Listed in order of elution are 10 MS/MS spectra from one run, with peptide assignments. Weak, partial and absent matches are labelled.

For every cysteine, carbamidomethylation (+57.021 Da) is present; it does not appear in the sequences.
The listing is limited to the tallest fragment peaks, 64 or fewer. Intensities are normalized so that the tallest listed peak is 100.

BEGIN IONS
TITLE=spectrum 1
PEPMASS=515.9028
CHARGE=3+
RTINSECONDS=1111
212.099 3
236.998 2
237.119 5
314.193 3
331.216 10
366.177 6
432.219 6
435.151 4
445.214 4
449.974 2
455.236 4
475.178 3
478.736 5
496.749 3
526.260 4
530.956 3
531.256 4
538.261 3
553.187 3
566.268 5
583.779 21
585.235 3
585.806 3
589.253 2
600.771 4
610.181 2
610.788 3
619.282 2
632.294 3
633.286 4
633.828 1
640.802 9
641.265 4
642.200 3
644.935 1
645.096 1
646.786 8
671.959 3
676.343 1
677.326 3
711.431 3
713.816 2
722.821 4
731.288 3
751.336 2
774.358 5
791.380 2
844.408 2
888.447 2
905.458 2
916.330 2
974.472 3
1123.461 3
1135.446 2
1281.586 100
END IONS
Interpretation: TYDSSSPNFTN(+0.98)RR (confidence 85%); or TYDSSSPN(+0.98)FTNRR (confidence 10%)
Chemical formula: C64H96N20O25
Theoretical neutral mass: 1544.6855 Da
Mass error: +0.7 ppm
Share of listed intensity explained: 56%
Species: Flavobacterium johnsoniae
Annotation for the first candidate:
m/z 237.119: a2
m/z 314.193: y2-NH3
m/z 331.216: y2
m/z 496.749: y8^2
m/z 531.256: y9-H2O^2
m/z 583.779: y10^2
m/z 632.294: y11-H2O^2
m/z 676.343: y5-H2O
m/z 677.326: y5-NH3
m/z 713.816: y12-H2O^2
m/z 722.821: y12^2
m/z 791.380: y6-NH3
m/z 888.447: y7-NH3
m/z 905.458: y7
m/z 974.472: y8-H2O
m/z 1281.586: y11

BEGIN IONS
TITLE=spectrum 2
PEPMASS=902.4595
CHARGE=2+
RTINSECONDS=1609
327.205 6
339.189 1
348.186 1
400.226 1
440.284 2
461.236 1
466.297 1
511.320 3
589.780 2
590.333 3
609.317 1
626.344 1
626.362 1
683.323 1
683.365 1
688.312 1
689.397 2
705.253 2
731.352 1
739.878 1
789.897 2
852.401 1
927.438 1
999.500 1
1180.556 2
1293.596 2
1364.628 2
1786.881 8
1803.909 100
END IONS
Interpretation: LNVIAN(+0.98)GEDTSVNKNSK (confidence 99%)
Chemical formula: C74H126N22O30
Theoretical neutral mass: 1802.9010 Da
Mass error: +1.9 ppm
Share of listed intensity explained: 83%
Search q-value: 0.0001
Species: Flavobacterium johnsoniae
Annotation:
m/z 327.205: b3
m/z 348.186: y3
m/z 440.284: b4
m/z 511.320: b5
m/z 589.780: y11^2
m/z 590.333: y5
m/z 609.317: b6-NH3
m/z 626.344: b6
m/z 683.365: b7
m/z 689.397: y6
m/z 927.438: b9
m/z 1293.596: y12
m/z 1364.628: y13
m/z 1803.909: p

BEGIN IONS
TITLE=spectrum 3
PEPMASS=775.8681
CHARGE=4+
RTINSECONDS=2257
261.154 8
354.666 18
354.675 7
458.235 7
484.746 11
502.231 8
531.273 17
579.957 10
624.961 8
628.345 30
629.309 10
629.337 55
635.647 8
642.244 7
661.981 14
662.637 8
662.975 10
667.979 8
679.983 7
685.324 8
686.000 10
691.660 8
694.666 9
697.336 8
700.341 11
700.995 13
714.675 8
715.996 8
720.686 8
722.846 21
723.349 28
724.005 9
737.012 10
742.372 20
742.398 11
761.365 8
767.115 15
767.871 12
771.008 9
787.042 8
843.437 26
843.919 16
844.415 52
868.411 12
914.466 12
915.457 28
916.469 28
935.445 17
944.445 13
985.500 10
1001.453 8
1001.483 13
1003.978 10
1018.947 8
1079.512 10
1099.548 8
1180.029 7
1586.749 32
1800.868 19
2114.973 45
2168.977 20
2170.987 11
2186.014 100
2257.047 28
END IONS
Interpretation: TTAQIHTN(+0.98)YRDGLDVNSNNAATNPNGVNK (confidence 60%); or TTAQ(+0.98)IHTNYRDGLDVNSNNAATNPNGVNK (confidence 15%); or TTAQIHTNYRDGLDVN(+0.98)SNNAATNPNGVNK (confidence 10%)
Species: Flavobacterium johnsoniae
Annotation for the first candidate:
m/z 261.154: y2
m/z 484.746: y10-NH3^2
m/z 628.345: y6
m/z 667.979: b18^3
m/z 742.372: y7
m/z 787.042: b22^3
m/z 843.437: y8
m/z 843.919: b15^2
m/z 868.411: b8
m/z 914.466: y9
m/z 935.445: b17-H2O^2
m/z 944.445: b17^2
m/z 985.500: y10
m/z 1001.453: b18^2
m/z 1099.548: y11
m/z 1180.029: b22^2
m/z 1800.868: b16
m/z 2168.977: b20-H2O

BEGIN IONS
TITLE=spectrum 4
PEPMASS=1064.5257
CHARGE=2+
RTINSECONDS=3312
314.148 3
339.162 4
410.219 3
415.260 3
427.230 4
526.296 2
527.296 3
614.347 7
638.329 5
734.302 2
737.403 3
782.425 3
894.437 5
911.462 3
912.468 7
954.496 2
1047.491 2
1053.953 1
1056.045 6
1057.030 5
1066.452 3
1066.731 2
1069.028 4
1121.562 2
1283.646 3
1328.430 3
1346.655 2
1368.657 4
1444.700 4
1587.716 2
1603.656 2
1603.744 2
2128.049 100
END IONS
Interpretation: GGAQLVQQEPDASSFPNGGIR (confidence 90%)
Chemical formula: C90H142N28O32
Theoretical neutral mass: 2127.0345 Da
Mass error: +1.1 ppm
Share of listed intensity explained: 61%
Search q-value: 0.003
Cleavage: one end was not made by the enzyme
Annotation:
m/z 314.148: b4
m/z 427.230: b5
m/z 526.296: b6
m/z 782.425: b8
m/z 894.437: b9-NH3
m/z 911.462: b9
m/z 1346.655: y13
m/z 1368.657: b14
m/z 2128.049: p

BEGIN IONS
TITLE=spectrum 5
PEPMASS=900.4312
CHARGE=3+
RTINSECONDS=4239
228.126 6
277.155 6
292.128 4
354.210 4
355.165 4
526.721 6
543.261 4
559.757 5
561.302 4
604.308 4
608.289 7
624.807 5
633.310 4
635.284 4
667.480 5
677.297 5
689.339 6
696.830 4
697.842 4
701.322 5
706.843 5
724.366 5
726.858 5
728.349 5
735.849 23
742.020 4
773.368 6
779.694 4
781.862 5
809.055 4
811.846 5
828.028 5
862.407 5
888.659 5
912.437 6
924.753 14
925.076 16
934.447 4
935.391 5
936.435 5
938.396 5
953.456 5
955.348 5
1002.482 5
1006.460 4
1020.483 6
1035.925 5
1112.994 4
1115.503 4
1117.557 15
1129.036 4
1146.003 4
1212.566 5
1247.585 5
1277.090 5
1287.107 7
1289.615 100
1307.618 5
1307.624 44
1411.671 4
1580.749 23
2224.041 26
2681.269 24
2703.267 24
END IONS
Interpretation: not identified

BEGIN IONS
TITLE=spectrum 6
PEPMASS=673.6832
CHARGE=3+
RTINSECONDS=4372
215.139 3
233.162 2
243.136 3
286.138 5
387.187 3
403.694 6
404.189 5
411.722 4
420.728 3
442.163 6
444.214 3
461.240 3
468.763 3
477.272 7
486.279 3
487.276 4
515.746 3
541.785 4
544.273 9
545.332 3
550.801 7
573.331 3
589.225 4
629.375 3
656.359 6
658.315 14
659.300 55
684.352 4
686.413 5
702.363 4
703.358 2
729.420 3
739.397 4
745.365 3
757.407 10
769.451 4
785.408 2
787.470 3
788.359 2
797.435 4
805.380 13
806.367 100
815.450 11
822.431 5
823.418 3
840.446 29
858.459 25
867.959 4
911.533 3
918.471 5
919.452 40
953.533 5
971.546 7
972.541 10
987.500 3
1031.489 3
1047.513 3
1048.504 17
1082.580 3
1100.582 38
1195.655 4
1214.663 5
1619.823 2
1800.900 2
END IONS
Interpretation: GDIIKETTLEIFN(-17.03)TQDAK (confidence 70%)
Annotation:
m/z 215.139: int. TL
m/z 243.136: int. LE
m/z 286.138: b3
m/z 403.694: y7^2
m/z 420.728: b8-H2O^2
m/z 444.214: y4-NH3
m/z 461.240: y4
m/z 477.272: b9-H2O^2
m/z 486.279: b9^2
m/z 515.746: y9-H2O^2
m/z 541.785: b10-H2O^2
m/z 544.273: y5-H2O
m/z 550.801: b10^2
m/z 656.359: b6
m/z 659.300: y6
m/z 729.420: a7
m/z 739.397: b7-H2O
m/z 757.407: b7
m/z 788.359: y7-H2O
m/z 806.367: y7
m/z 840.446: b8-H2O
m/z 858.459: b8
m/z 919.452: y8
m/z 953.533: b9-H2O
m/z 971.546: b9
m/z 1048.504: y9
m/z 1082.580: b10-H2O
m/z 1100.582: b10
m/z 1195.655: b11-H2O

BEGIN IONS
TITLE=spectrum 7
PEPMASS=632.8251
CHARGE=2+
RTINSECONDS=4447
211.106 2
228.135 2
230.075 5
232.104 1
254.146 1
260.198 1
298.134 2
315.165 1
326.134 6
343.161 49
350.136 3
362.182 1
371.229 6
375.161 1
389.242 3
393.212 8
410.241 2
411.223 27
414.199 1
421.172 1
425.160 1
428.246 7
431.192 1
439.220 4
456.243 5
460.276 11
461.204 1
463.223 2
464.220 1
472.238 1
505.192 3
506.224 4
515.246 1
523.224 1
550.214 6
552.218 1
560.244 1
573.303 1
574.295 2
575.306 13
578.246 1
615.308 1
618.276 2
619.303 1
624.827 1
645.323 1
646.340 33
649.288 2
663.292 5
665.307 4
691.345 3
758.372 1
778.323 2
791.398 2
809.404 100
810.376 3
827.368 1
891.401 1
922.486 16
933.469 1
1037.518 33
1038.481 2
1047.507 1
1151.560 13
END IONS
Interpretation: LNDIYADAEIK (confidence 99%)
Chemical formula: C56H89N13O20
Theoretical neutral mass: 1263.6347 Da
Mass error: +0.8 ppm
Share of listed intensity explained: 74%
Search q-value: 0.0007
Cleavage: one end was not made by the enzyme
Annotation:
m/z 211.106: b2-NH3
m/z 228.135: b2
m/z 230.075: int. ND
m/z 260.198: y2
m/z 315.165: a3
m/z 326.134: b3-NH3
m/z 343.161: b3
m/z 350.136: int. YAD
m/z 371.229: y3-H2O
m/z 389.242: y3
m/z 421.172: int. YADA
m/z 439.220: b4-NH3
m/z 456.243: b4
m/z 460.276: y4
m/z 506.224: int. NDIY
m/z 575.306: y5
m/z 619.303: b5
m/z 646.340: y6
m/z 791.398: y7-H2O
m/z 809.404: y7
m/z 922.486: y8
m/z 1037.518: y9
m/z 1151.560: y10

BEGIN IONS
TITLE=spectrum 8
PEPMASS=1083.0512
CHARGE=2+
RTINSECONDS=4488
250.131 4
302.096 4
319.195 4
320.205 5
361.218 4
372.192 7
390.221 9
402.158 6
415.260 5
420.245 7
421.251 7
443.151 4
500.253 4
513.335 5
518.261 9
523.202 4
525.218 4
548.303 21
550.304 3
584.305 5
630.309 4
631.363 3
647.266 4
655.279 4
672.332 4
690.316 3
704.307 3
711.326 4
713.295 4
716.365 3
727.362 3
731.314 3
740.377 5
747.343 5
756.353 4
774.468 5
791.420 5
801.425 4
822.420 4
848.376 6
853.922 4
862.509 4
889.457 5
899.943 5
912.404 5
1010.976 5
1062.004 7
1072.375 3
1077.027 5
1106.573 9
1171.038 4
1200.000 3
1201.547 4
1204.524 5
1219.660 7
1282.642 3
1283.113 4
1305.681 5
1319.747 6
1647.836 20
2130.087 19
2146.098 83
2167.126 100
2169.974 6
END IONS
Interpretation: QFIEN(+0.98)GGTVLDESLIQTATK (confidence 80%)
Annotation:
m/z 319.195: y3
m/z 361.218: a3
m/z 372.192: b3-NH3
m/z 420.245: y4
m/z 500.253: b4-H2O
m/z 518.261: b4
m/z 548.303: y5
m/z 690.316: b6
m/z 747.343: b7
m/z 774.468: y7
m/z 848.376: b8
m/z 1647.836: y16

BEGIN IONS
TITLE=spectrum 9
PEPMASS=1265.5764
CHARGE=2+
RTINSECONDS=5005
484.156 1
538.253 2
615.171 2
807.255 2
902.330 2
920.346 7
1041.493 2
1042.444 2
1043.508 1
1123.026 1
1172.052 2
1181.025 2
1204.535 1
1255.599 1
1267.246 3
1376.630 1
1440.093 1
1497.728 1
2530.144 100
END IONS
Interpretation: LGDN(+0.98)ADMAMIELVDFNELYNGGK (confidence 80%)
Annotation:
m/z 538.253: y5
m/z 902.330: b9-H2O
m/z 920.346: b9
m/z 1041.493: y9
m/z 1123.026: y20^2
m/z 1255.599: y11
m/z 1497.728: y13
m/z 2530.144: p

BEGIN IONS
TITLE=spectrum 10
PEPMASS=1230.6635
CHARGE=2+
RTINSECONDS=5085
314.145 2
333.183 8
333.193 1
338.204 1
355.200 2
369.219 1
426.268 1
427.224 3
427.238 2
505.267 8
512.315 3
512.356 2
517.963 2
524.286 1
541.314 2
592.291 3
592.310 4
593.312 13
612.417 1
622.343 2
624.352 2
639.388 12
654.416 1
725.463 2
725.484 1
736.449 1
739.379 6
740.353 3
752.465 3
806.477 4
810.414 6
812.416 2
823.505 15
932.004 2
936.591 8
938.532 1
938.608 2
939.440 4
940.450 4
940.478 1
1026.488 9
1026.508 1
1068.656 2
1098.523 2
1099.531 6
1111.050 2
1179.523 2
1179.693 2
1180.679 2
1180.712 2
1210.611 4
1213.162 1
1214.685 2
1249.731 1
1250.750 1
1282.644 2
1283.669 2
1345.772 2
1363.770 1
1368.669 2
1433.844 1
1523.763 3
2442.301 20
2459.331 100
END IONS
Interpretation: NAQLLVLAINQALASEAFSTAGTR at M+1 (confidence 90%)
Chemical formula: C107H179N31O35
Theoretical neutral mass: 2458.3180 Da
Share of listed intensity explained: 70%
Species: Flavobacterium johnsoniae
Annotation:
m/z 314.145: b3
m/z 333.183: y3
m/z 427.224: b4
m/z 505.267: y5
m/z 592.310: y6
m/z 593.312: y6+i
m/z 639.388: b6
m/z 739.379: y7
m/z 752.465: b7
m/z 806.477: b8-NH3
m/z 810.414: y8
m/z 823.505: b8
m/z 936.591: b9
m/z 939.440: y9
m/z 940.450: y9+i
m/z 1026.488: y10
m/z 1210.611: y12
m/z 1249.731: b12
m/z 1345.772: b13-NH3
m/z 1433.844: b14
m/z 1523.763: y15
m/z 2459.331: p

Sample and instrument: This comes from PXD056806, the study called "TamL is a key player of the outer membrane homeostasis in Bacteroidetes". Material from Flavobacterium johnsoniae was analysed. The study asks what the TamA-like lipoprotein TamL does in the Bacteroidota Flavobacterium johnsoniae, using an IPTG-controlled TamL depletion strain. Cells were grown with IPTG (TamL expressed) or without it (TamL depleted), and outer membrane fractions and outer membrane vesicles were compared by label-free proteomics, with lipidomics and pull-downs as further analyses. Sample details: medium: CYE medium. The digesting enzyme was trypsin. Note that the instrument was timsTOF Pro.